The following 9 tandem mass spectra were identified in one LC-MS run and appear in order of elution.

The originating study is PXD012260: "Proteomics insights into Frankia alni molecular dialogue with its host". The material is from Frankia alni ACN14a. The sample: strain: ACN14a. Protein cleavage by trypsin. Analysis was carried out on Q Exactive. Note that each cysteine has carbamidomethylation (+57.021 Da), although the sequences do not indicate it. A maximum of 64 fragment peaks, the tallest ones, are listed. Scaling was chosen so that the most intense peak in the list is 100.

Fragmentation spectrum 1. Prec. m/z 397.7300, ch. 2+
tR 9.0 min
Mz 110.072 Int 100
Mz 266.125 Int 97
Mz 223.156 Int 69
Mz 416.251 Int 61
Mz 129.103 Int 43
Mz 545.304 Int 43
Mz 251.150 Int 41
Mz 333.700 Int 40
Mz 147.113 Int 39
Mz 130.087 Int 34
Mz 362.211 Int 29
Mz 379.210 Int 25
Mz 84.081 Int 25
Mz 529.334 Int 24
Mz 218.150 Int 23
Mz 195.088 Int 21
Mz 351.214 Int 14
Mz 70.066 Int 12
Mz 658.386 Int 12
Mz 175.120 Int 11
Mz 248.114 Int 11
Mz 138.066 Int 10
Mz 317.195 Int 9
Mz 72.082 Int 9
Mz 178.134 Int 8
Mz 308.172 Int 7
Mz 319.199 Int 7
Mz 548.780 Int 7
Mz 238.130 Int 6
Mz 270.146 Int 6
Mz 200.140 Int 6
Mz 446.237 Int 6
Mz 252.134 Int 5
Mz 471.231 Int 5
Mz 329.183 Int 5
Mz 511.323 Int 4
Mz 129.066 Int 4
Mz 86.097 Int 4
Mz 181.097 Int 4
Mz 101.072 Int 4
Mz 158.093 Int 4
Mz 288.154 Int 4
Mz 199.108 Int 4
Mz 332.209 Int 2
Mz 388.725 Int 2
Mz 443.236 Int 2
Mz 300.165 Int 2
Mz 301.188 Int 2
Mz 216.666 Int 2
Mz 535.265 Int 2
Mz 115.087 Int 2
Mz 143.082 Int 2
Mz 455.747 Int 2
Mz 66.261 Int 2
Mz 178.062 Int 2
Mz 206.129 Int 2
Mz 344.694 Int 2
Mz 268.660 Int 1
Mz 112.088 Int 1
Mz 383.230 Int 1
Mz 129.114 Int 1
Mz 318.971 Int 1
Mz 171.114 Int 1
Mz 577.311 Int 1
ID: AGHIPTAK
Confidence in the match: high
Other contenders: none in contention
Molecular formula: C35H59N11O10
Theoretical neutral mass: 793.4446 Da
Cleavages seen: 7 of 7
From protein: Sulfurtransferase (FRAAL0943, Q0RS56)
Residues: 181-188
Measured neutral mass: 793.445 Da
Peak labels:
- 147.113: y1
- 218.150: y2
- 319.199: y3
- 416.251: y4
- 529.334: y5
- 333.700: y6(2+)
- 362.211: y7(2+)
- 129.066: b2
- 266.125: b3
- 379.210: b4
- 577.311: b6
- 129.103: y1-18
- 130.087: y1-17
- 200.140: y2-18
- 301.188: y3-18
- 511.323: y5-18
- 248.114: b3-18
- 101.072: a2
- 238.130: a3
- 351.214: a4
- 388.725: prec-18(2+)
- 171.114: internal PT-28
- 181.097: internal PT-18
- 195.088: internal GH
- 199.108: internal PT
- 252.134: internal PTA-18
- 270.146: internal PTA
- 308.172: internal GHI
- 383.230: internal IPTA
- 70.066: immonium P
- 84.081: immonium K-17
- 86.097: immonium L/I
- 110.072: immonium H
Likely interfering peptide: HLVEAAR, charge 2, m/z 398.23; its peaks: y1 175.120, b2 251.150, y3 317.195, y4 446.237, y5 545.304, y6 658.386

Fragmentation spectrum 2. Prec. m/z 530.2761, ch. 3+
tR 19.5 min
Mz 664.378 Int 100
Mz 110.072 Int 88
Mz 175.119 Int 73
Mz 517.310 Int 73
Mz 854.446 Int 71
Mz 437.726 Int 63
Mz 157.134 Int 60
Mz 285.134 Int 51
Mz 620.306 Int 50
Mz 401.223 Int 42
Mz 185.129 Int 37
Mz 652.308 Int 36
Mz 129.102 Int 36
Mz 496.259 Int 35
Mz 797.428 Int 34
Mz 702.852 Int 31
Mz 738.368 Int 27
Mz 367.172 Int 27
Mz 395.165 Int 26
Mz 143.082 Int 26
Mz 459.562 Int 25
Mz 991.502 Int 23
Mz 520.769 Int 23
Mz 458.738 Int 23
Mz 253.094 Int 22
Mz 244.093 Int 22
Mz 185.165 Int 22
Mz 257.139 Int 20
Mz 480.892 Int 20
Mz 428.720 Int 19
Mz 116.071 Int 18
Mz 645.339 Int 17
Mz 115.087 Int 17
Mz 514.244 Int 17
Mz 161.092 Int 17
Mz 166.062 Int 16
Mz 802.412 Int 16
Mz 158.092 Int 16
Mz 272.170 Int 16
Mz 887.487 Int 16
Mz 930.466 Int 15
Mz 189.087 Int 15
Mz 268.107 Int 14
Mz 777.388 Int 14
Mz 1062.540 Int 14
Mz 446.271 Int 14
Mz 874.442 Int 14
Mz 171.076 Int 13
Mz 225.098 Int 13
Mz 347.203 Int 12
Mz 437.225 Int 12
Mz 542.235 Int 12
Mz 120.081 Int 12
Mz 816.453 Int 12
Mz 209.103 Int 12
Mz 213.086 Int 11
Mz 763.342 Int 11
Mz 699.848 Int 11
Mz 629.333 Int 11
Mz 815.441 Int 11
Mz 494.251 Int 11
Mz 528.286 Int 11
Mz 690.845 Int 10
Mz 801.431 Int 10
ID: LADGAVAHGPATAGQPR
Confidence in the match: high
Other contenders: none in contention
Molecular formula: C67H109N23O22
Theoretical neutral mass: 1587.8118 Da
Cleavages seen: 11 of 16
From protein: Rieske domain-containing protein (FRAAL0715, Q0RSS1)
Residues: 240-256
Measured neutral mass: 1587.806 Da
Peak labels:
- 175.119: y1
- 272.170: y2
- 528.286: y5
- 629.333: y6
- 797.428: y8
- 854.446: y9
- 991.502: y10
- 496.259: y10(2+)
- 1062.540: y11
- 645.339: y14(2+)
- 702.852: y15(2+)
- 738.368: y16(2+)
- 185.129: b2
- 158.092: y1-17
- 157.134: a2
- 244.093: internal ADG
- 110.072: immonium H
Likely interfering peptide: AADHFAVTAR, charge 2, m/z 529.77; its peaks: b2 143.082, y3 347.203, b4 395.165, y4 446.271, y5 517.310, b5 542.235, y6 664.378, y7 801.431

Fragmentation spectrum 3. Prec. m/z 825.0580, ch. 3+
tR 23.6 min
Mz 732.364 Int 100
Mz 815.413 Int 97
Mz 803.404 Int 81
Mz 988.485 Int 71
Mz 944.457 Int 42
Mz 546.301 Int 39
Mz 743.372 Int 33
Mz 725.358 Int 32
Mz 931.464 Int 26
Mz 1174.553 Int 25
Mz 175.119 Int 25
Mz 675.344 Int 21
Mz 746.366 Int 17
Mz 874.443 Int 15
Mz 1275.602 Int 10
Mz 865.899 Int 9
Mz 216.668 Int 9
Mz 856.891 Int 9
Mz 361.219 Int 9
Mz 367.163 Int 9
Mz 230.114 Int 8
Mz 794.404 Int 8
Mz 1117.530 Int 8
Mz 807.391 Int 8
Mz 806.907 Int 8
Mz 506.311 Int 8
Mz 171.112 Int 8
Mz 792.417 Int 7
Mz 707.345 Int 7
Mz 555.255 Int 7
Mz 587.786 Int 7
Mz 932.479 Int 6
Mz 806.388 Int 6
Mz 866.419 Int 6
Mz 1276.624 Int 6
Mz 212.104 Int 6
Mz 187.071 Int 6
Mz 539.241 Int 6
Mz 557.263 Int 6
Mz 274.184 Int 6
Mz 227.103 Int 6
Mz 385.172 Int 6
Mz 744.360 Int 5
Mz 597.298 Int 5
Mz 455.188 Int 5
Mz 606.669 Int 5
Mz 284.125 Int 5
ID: VATQGGTGAPEGTATGEGGAAGEGGASVR
Confidence in the match: high
Other contenders: none in contention
Molecular formula: C98H161N33O42
Theoretical neutral mass: 2472.1477 Da
Cleavages seen: 15 of 28
From protein: Transcriptional regulator (GntR-family) (FRAAL0177, Q0RU87)
Residues: 282-310
Measured neutral mass: 2472.152 Da
Peak labels:
- 175.119: y1
- 274.184: y2
- 361.219: y3
- 546.301: y6
- 675.344: y7
- 732.364: y8
- 803.404: y9
- 874.443: y10
- 931.464: y11
- 988.485: y12
- 1117.530: y13
- 1174.553: y14
- 587.786: y14(2+)
- 1275.602: y15
- 865.899: y20(2+)
- 171.112: b2
- 743.372: b9
- 856.891: y20-18(2+)
- 597.298: b7-18
- 725.358: b9-18
- 187.071: internal EG
- 212.104: internal TQ-18
- 227.103: internal PE
- 230.114: internal TQ
- 284.125: internal PEG
- 385.172: internal PEGT
- 557.263: internal PEGTAT

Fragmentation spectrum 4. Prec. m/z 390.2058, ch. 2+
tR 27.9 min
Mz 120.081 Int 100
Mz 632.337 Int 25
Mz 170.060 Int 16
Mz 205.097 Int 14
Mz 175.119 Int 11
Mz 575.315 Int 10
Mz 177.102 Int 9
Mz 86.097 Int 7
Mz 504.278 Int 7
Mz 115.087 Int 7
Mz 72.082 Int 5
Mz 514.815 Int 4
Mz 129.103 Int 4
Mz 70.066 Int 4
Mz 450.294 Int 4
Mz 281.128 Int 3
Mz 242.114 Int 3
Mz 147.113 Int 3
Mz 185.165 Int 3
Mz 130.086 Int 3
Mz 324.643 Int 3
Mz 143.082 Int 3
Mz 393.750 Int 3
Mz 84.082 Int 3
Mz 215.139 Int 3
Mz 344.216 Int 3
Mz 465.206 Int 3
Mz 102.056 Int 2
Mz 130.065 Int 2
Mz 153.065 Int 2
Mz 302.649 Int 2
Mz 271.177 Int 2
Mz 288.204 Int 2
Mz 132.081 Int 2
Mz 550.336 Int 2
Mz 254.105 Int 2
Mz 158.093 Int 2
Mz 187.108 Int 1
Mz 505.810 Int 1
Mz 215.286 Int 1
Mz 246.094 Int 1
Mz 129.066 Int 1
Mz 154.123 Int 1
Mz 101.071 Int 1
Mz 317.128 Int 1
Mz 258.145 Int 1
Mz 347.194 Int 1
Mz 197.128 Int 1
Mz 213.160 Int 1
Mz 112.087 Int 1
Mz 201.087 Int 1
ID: FGADTLR
Confidence in the match: high
Other contenders: none in contention
Molecular formula: C34H54N10O11
Theoretical neutral mass: 778.3974 Da
Cleavages seen: 5 of 6
From protein: Leucine--tRNA ligase (leuS, Q0RCJ1)
Residues: 856-862
Measured neutral mass: 778.397 Da
Peak labels:
- 175.119: y1
- 288.204: y2
- 504.278: y4
- 575.315: y5
- 632.337: y6
- 205.097: b2
- 158.093: y1-17
- 271.177: y2-17
- 177.102: a2
- 101.071: internal GA-28
- 129.066: internal GA
- 197.128: internal TL-18
- 215.139: internal TL
- 86.097: immonium L/I
- 112.087: immonium R-17
- 120.081: immonium F

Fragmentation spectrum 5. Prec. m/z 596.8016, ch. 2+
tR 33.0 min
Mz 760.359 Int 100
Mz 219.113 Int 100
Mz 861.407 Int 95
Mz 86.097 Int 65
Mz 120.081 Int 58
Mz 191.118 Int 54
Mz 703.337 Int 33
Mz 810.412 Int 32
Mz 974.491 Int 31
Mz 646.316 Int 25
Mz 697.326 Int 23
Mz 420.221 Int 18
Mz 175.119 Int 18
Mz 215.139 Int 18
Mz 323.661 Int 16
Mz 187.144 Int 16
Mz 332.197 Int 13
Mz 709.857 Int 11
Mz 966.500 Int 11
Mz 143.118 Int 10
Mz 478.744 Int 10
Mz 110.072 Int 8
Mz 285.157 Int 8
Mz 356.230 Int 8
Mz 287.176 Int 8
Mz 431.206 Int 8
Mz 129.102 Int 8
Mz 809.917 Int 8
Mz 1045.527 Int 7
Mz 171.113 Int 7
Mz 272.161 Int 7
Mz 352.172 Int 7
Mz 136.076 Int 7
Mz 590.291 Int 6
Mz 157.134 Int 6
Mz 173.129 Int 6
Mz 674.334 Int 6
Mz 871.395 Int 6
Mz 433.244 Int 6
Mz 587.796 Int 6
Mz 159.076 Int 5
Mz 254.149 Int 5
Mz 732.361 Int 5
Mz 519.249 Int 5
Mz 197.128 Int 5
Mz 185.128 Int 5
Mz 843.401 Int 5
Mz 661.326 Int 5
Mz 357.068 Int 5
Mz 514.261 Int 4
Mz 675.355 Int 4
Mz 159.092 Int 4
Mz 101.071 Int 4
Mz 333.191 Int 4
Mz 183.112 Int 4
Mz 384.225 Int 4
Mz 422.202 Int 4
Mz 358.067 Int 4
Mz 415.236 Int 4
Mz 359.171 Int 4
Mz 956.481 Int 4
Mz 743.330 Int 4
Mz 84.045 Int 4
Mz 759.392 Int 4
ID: FALTGGPEGSTR
Confidence in the match: high
Other contenders: none in contention
Molecular formula: C51H81N15O18
Theoretical neutral mass: 1191.5884 Da
Cleavages seen: 8 of 11
From protein: SCP2 domain-containing protein (FRAAL5608, Q0RE70)
Residues: 65-76
Measured neutral mass: 1191.589 Da
Peak labels:
- 175.119: y1
- 420.221: y4
- 646.316: y6
- 323.661: y6(2+)
- 703.337: y7
- 352.172: y7(2+)
- 760.359: y8
- 861.407: y9
- 431.206: y9(2+)
- 974.491: y10
- 1045.527: y11
- 219.113: b2
- 332.197: b3
- 433.244: b4
- 743.330: y8-17
- 843.401: y9-18
- 422.202: y9-18(2+)
- 956.481: y10-18
- 478.744: y10-18(2+)
- 514.261: y11-18(2+)
- 415.236: b4-18
- 191.118: a2
- 587.796: prec-18(2+)
- 157.134: internal AL-28
- 159.076: internal TG
- 185.128: internal AL
- 187.144: internal LT-28
- 197.128: internal LT-18
- 215.139: internal LT
- 254.149: internal LTG-18
- 272.161: internal LTG
- 84.045: immonium E-18
- 86.097: immonium L/I
- 120.081: immonium F
Likely interfering peptide: AGVGVIGTYNSR, charge 2, m/z 597.32; its peaks: b4 285.157, b5 384.225, y6 697.326, y7 810.412, y9 966.500

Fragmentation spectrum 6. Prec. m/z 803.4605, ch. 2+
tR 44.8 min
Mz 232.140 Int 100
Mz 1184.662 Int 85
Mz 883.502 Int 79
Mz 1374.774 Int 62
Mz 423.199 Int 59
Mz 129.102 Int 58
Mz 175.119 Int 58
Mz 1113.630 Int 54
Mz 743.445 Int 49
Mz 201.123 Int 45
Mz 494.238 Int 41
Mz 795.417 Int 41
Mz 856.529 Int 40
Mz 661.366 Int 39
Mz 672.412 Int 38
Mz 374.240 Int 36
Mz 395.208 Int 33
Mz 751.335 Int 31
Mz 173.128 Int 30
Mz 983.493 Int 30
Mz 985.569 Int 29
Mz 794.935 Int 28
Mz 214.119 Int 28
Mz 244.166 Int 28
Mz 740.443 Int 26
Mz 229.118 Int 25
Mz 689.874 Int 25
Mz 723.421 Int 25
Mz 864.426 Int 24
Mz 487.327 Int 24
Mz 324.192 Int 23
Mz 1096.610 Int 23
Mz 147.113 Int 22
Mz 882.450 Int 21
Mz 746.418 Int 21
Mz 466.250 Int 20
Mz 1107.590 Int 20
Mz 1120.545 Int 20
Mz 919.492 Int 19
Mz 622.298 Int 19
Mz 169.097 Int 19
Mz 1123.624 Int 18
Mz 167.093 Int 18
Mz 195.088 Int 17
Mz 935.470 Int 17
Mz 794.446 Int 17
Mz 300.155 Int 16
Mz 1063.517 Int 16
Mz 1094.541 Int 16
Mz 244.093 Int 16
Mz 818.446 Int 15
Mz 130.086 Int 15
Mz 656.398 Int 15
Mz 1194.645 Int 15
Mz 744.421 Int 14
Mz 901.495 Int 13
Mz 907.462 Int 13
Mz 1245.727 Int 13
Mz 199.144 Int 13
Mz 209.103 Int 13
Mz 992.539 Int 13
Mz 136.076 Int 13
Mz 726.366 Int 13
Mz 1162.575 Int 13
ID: (pyro)-QVIAATRPGGIVVEGR
Confidence in the match: fairly high
Other contenders: none in contention
Molecular formula: C70H120N22O21
Theoretical neutral mass: 1604.8998 Da
Cleavages seen: 6 of 15
From protein: Cytidylate kinase (cmk, Q0RNI6)
Residues: 138-153
Measured neutral mass: 1604.906 Da
Peak labels:
- 175.119: y1
- 232.140: y2
- 672.412: y6
- 883.502: y9
- 324.192: b3
- 723.421: b7
- 1245.727: b13
- 1374.774: b14
- 1123.624: y11-17
- 794.446: prec-18(2+)
Likely interfering peptide: DLGHAQEIAGQLGGLK, charge 2, m/z 803.93; its peaks: y1 147.113, b2 229.118, y4 374.240, b4 423.199, y5 487.327, b5 494.238, b6 622.298, y8 743.445, b7 751.335, y9 856.529, b8 864.426, y10 985.569, y11 1113.630, b11 1120.545, y12 1184.662

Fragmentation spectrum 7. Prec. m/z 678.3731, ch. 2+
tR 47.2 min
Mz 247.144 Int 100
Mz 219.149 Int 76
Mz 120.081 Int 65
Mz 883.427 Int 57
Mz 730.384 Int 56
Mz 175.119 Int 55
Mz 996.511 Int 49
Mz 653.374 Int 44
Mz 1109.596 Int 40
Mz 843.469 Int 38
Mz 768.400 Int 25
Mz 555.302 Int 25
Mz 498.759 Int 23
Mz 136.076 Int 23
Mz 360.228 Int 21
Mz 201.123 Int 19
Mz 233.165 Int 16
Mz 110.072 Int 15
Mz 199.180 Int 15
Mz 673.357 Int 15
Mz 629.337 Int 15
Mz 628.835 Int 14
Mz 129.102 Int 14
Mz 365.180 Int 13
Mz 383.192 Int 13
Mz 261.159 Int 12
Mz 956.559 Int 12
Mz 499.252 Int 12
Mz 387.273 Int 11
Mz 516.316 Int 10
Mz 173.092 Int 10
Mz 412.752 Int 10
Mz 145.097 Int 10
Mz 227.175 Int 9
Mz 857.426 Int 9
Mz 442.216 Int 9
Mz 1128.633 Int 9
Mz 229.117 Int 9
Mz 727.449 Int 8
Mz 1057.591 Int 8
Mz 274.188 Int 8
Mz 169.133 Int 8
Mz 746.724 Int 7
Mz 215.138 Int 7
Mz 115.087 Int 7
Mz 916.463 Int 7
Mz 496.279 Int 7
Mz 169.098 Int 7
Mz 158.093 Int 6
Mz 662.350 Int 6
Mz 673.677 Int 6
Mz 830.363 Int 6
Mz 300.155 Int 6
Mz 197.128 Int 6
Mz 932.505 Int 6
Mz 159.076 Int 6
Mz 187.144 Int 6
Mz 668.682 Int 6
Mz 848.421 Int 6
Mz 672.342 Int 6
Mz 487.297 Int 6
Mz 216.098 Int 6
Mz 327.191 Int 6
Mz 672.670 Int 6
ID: VFLLDDHEIVR
Confidence in the match: fairly high
Other contenders: none in contention
Molecular formula: C62H98N16O18
Theoretical neutral mass: 1354.7245 Da
Cleavages seen: 10 of 10
From protein: Two-component system response regulator (FRAAL3783, Q0RJ86)
Residues: 6-16
Measured neutral mass: 1354.732 Da
Peak labels:
- 175.119: y1
- 274.188: y2
- 387.273: y3
- 516.316: y4
- 653.374: y5
- 327.191: y5(2+)
- 768.400: y6
- 883.427: y7
- 442.216: y7(2+)
- 996.511: y8
- 498.759: y8(2+)
- 1109.596: y9
- 555.302: y9(2+)
- 628.835: y10(2+)
- 247.144: b2
- 360.228: b3
- 158.093: y1-17
- 219.149: a2
- 199.180: internal LL-28
- 201.123: internal LD-28
- 227.175: internal LL
- 229.117: internal LD
- 233.165: internal FL-28
- 261.159: internal FL
- 110.072: immonium H
- 120.081: immonium F
- 629.337: y10(2+) isotope

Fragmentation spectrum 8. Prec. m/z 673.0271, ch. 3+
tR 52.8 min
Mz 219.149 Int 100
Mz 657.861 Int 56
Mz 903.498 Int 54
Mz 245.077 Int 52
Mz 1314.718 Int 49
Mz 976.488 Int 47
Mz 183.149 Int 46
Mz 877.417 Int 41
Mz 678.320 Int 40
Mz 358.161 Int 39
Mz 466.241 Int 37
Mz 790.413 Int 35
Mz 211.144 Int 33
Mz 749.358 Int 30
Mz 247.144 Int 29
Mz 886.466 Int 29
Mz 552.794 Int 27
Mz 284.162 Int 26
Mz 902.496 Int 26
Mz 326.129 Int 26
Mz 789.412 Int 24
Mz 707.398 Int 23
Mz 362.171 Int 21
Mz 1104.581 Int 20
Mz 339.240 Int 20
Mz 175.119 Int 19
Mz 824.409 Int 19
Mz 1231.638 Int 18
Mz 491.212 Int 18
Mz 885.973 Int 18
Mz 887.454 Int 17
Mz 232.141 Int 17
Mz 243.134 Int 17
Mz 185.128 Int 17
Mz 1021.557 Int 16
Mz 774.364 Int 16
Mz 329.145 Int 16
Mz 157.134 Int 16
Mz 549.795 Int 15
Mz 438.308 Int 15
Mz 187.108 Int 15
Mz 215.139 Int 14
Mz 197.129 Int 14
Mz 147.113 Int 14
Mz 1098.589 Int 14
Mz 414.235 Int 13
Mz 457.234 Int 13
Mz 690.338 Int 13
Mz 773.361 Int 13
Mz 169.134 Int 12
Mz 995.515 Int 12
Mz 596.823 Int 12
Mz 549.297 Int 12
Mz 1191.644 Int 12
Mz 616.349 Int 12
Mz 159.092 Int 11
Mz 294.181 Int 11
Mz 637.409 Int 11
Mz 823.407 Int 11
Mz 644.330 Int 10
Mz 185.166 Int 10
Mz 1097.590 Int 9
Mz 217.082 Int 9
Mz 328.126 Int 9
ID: FVDEIVPIKVQAPDGSFR
Confidence in the match: high
Other contenders: none in contention
Molecular formula: C93H145N23O27
Theoretical neutral mass: 2016.0680 Da
Cleavages seen: 12 of 17
From protein: Probable acetyl-CoA acetyltransferase (FRAAL3973, Q0RIQ2)
Residues: 191-208
Measured neutral mass: 2016.059 Da
Peak labels:
- 175.119: y1
- 466.241: y4
- 678.320: y6
- 749.358: y7
- 877.417: y8
- 976.488: y9
- 1104.581: y10
- 552.794: y10(2+)
- 1314.718: y12
- 657.861: y12(2+)
- 707.398: y13(2+)
- 885.973: y16(2+)
- 247.144: b2
- 362.171: b3
- 491.212: b4
- 219.149: a2
- 339.240: internal PIK
- 358.161: internal DEI
- 438.308: internal VPIK

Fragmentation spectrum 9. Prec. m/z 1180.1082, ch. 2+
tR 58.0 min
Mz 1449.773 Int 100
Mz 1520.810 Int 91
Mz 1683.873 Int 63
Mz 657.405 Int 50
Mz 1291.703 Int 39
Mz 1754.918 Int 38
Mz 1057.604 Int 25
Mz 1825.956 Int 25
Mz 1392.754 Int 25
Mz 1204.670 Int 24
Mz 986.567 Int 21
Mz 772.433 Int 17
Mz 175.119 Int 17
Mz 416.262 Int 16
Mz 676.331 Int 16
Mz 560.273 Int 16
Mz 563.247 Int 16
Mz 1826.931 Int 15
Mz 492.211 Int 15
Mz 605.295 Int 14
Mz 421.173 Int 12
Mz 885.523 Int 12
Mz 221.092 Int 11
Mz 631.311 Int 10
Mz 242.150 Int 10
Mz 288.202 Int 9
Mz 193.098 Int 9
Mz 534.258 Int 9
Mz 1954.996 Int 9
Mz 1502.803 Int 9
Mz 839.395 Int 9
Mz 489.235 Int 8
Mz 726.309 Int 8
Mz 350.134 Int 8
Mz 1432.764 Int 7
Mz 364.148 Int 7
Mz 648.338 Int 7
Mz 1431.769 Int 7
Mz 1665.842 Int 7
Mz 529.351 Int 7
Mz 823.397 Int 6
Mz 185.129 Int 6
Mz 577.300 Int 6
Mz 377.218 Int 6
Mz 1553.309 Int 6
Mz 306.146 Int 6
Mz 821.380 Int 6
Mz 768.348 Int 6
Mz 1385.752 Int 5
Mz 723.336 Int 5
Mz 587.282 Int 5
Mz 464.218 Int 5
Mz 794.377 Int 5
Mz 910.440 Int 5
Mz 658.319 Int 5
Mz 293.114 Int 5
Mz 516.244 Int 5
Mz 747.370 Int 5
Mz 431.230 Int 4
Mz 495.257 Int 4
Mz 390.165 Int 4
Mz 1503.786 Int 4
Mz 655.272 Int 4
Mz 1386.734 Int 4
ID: ALGYEAAYAGTSFATLDQLGALR
Confidence in the match: fairly high
Other contenders: none in contention
Molecular formula: C106H163N27O34
Theoretical neutral mass: 2358.1856 Da
Cleavages seen: 20 of 22
From protein: Uncharacterized protein (FRAAL6597, Q0RBG6)
Residues: 334-356
Measured neutral mass: 2358.202 Da
Peak labels:
- 175.119: y1
- 288.202: y2
- 416.262: y4
- 529.351: y5
- 657.405: y6
- 772.433: y7
- 885.523: y8
- 986.567: y9
- 1057.604: y10
- 1204.670: y11
- 1291.703: y12
- 1392.754: y13
- 1449.773: y14
- 1520.810: y15
- 1683.873: y16
- 1754.918: y17
- 1825.956: y18
- 1954.996: y19
- 185.129: b2
- 242.150: b3
- 534.258: b5
- 605.295: b6
- 676.331: b7
- 839.395: b8
- 910.440: b9
- 1431.769: y14-18
- 1502.803: y15-18
- 1503.786: y15-17
- 516.244: b5-18
- 587.282: b6-18
- 658.319: b7-18
- 821.380: b8-18
- 577.300: a6
- 648.338: a7
- 193.098: internal GY-28
- 221.092: internal GY
- 293.114: internal YE
- 306.146: internal AAY
- 350.134: internal GYE
- 364.148: internal YEA
- 421.173: internal GYEA
- 1432.764: y14-18 isotope